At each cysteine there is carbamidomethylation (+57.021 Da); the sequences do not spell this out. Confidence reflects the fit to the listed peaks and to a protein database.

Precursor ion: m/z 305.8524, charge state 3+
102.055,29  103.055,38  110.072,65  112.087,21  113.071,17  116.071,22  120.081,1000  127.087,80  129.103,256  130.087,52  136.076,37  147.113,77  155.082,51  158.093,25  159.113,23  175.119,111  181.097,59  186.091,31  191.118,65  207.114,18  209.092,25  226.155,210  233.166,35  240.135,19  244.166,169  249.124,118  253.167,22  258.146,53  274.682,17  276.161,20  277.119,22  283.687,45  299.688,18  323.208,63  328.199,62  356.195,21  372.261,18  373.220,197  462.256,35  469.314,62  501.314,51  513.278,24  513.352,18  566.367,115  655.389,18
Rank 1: FLGPKPTR
Probability: 99%
Modifications: none
Elemental formula: C43H70N12O10
Bonds covered: 5 of 7
Measured neutral mass: 914.535 Da
Order taken from the database: F1-L2, P6-T7
Peak annotations: 112.087 [imm R-NH3], 120.081 [imm F], 127.087 [int. GP-CO], 155.082 [int. GP], 158.093 [y1-NH3], 175.119 [y1], 226.155 [int. PK], 233.166 [a2], 299.688 [y5²⁺], 323.208 [int. PKP], 328.199 [y6²⁺], 356.195 [y3-NH3], 373.220 [y3], 501.314 [y4], 655.389 [y6]

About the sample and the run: Sample: Neurospora crassa. Sample conditions: strain: FGSC 2489; genotype: wild type; medium: Vogel's salts, pre-grown on 2% sucrose; treatment: D-galacturonic acid + L-rhamnose; dose: 1 mM each; time: 2 minute. Enzyme: trypsin. The mass spectrometer used for acquisition was Q Exactive.